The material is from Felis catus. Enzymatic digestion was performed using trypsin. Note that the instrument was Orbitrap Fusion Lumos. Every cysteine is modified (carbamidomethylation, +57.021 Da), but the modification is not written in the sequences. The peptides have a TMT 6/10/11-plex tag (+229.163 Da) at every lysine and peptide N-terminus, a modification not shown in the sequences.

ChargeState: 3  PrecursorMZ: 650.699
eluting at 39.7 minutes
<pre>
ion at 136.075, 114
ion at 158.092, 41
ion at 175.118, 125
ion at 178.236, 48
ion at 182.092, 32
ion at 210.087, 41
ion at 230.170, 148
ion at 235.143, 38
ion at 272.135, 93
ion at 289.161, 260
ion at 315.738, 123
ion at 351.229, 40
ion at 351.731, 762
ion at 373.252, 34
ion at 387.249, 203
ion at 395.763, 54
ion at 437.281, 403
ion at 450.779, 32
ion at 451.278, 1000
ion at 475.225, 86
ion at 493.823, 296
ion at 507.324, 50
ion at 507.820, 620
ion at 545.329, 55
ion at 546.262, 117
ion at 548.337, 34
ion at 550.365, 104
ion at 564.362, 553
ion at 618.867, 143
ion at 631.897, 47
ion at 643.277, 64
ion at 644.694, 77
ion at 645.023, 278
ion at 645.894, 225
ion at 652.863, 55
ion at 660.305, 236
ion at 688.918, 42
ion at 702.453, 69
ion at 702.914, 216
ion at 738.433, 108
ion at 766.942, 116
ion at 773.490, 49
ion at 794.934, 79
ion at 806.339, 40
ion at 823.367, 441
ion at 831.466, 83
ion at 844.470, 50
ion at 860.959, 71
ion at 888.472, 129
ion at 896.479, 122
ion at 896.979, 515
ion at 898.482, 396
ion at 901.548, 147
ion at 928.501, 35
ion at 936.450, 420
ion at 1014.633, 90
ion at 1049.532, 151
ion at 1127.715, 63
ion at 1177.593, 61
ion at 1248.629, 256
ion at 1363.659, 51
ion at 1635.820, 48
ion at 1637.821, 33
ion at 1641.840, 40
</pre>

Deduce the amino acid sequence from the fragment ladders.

Given a precursor m/z of 650.699 and a charge of 3+, the neutral mass equals 1949.075 Da.

The y series is read from the C-terminus and starts from water plus a proton (19.018):
y1 175.118: +156.100 = R
y2 289.161: +114.043 = N
y? 475.225: +186.064 = a mass that would fit W, or A + D, or E + G
y? 546.262: +71.037 = A
y? 660.305: +114.043 = N
y? 823.367: +163.062 = Y
y? 936.450: +113.083 = L/I
y? 1049.532: +113.082 = L/I
y? 1177.593: +128.061 = Q
y? 1248.629: +71.036 = A
y? 1363.659: +115.030 = D
The whole peptide (MH+) lies 586.42 above the last y ion, matching K(+229.16) with the terminal +229.16

The b series goes from the N-terminus, and its starting value is a proton (1.007):
b2 702.453: +701.446 = a mass that would fit D + K(+229.16), after taking off the terminal +229.16
b3 773.490: +71.037 = A
b4 901.548: +128.058 = Q
b5 1014.633: +113.085 = L/I
b6 1127.715: +113.082 = L/I

These steps get as far as KDAQLLYNA{186.064}NR, leaving the gaps open. Read L as L or I.

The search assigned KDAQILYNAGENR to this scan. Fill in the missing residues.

Gap 186.064 -> GE (186.064)
Total: 1949.074 Da calculated, 1949.075 Da from the precursor.

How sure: 99%
Matched peaks: y1 (175.118), y2 (289.161), y4 (475.225), y5 (546.262), y6 (660.305), y7 (823.367), y8 (936.450), y9 (1049.532), y10 (1177.593), y11 (1248.629), y12 (1363.659), b2 (702.453), b2 2+ (351.731), b3 (773.490), b3 2+ (387.249), b4 (901.548), b4 2+ (451.278), b5 (1014.633), b5 2+ (507.820), b6 (1127.715), b6 2+ (564.362), b7 2+ (645.894), b8 2+ (702.914), b9 2+ (738.433), b10 2+ (766.942), b11 2+ (831.466), y1-NH3 (158.092), y2-NH3 (272.135), y6-NH3 (643.277), y7-NH3 (806.339), precursor-H2O 3+ (644.694), precursor-NH3 3+ (645.023), Imm-Y (136.075), whole tag (230.170)